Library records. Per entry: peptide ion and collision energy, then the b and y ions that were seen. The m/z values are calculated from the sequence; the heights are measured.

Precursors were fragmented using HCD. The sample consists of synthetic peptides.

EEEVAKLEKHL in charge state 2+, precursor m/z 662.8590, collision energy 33
132.102  200 "y1"
259.092  4899 "b2"
269.161  9999 "y2"
384.242  300 "y6++"
388.135  5097 "b3"
397.256  1899 "y3"
419.761  700 "y7++"
469.295  800 "y8++"
487.203  1000 "b4"
526.298  1800 "y4"
533.816  1300 "y9++"
558.241  800 "b5"
597.312  3000 "b10++"
598.338  1300 "y10++"
639.382  2400 "y5"
686.336  300 "b6"
767.477  2400 "y6"
799.420  1500 "b7"
838.515  4199 "y7"
928.462  1500 "b8"
937.583  1400 "y8"
1056.557  1000 "b9"
1066.625  1200 "y9"

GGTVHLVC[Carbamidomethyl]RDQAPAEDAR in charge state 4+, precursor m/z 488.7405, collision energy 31
115.050  600 "b2"
175.119  1999 "y1"
216.098  600 "b3"
246.156  9501 "y2"
315.166  200 "b4"
329.661  4699 "y6++"
361.183  3899 "y3"
452.225  1000 "b5"
490.226  5600 "y4"
546.599  1500 "y14+++"
548.272  1899 "b10++"
561.263  6000 "y5"
565.309  800 "b6"
579.621  300 "y15+++"
612.301  9398 "b11++"
613.304  3601 "y16+++"
632.311  400 "y17+++"
644.789  600 "y11++"
647.820  9999 "b12++"
658.315  5000 "y6"
664.378  400 "b7"
694.323  1000 "y12++"
696.346  400 "b13++"
731.865  1000 "b14++"
750.865  1200 "y13++"
819.394  800 "y14++"

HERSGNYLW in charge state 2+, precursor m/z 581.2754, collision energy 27
205.097  2676 "y1"
267.109  282 "b2"
318.181  1127 "y2"
341.157  563 "b6++"
422.688  9999 "b7++"
479.230  7323 "b8++"
681.306  986 "b6"
844.370  4365 "b7"
895.442  563 "y7"
957.454  4226 "b8"
1024.485  986 "y8"

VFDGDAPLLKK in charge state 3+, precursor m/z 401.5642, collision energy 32
147.113  6298 "y1"
247.144  1500 "b2"
275.208  5600 "y2"
299.718  3300 "y5++"
335.237  1100 "y6++"
388.292  4199 "y3"
392.750  600 "y7++"
421.261  1200 "y8++"
478.774  1300 "y9++"
501.376  2800 "y4"
534.219  600 "b5"
598.429  9999 "y5"
669.466  4399 "y6"
784.493  1300 "y7"
841.514  3899 "y8"
956.541  2800 "y9"

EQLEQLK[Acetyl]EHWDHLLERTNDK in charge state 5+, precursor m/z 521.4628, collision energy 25
147.113  900 "y1"
258.108  1700 "b2"
330.186  200 "y8+++"
371.193  900 "b3"
375.872  300 "y9+++"
438.233  900 "y7++"
476.241  300 "y11+++"
521.927  1899 "y12+++"
563.304  1700 "y9++"
564.941  3999 "y13+++"
621.643  8300 "y14+++"
659.338  9999 "y15+++"
702.024  7699 "y16+++"
713.857  1100 "y11++"
745.038  2700 "y17+++"
782.387  300 "y12++"
846.908  200 "y13++"
931.961  300 "y14++"

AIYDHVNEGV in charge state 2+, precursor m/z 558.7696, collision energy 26
118.086  1999 "y1"
175.108  3601 "y2"
185.128  3899 "b2"
304.150  500 "y3"
407.198  100 "b7++"
418.193  300 "y4"
463.219  200 "b4"
466.709  200 "y8++"
471.719  500 "b8++"
500.230  900 "b9++"
600.278  800 "b5"
654.321  600 "y6"
699.346  1899 "b6"
769.348  1000 "y7"
813.389  2500 "b7"
932.411  9999 "y8"
942.432  4399 "b8"
999.453  4399 "b9"
1045.495  200 "y9"

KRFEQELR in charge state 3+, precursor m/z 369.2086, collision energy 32
175.119  6899 "y1"
209.126  1500 "y3++"
281.161  1000 "b4++"
285.203  400 "b2"
288.203  9999 "y2"
417.246  5898 "y3"
489.262  3401 "y7++"
545.304  3200 "y4"
561.314  1700 "b4"
674.347  700 "y5"
689.373  300 "b5"
821.415  500 "y6"

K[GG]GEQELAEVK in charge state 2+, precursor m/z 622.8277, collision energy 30
147.113  7900 "y1"
246.181  9999 "y2"
300.167  1999 "b2"
375.224  3501 "y3"
429.209  2800 "b3"
435.719  600 "b7++"
446.261  4299 "y4"
500.241  1100 "b8++"
557.268  1600 "b4"
559.345  3100 "y5"
686.310  2199 "b5"
688.388  2400 "y6"
799.394  3999 "b6"
816.446  2800 "y7"
870.432  3401 "b7"
945.489  2900 "y8"
999.474  6801 "b8"
1002.510  5297 "y9"
1098.543  3100 "b9"

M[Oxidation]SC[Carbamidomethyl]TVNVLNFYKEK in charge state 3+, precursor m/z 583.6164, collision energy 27
147.113  900 "y1"
235.075  1600 "b2"
276.155  700 "y2"
357.695  300 "y5++"
395.105  800 "b3"
404.250  800 "y3"
414.716  1300 "y6++"
471.258  1999 "y7++"
496.153  300 "b4"
520.792  800 "y8++"
567.314  2500 "y4"
577.814  3501 "y9++"
595.221  1000 "b5"
627.348  3200 "y10++"
677.872  3899 "y11++"
709.264  3798 "b6"
714.382  3000 "y5"
757.887  5898 "y12++"
801.403  4199 "y13++"
808.333  3501 "b7"
828.425  9999 "y6"
941.509  4399 "y7"
1040.578  700 "y8"
1154.620  900 "y9"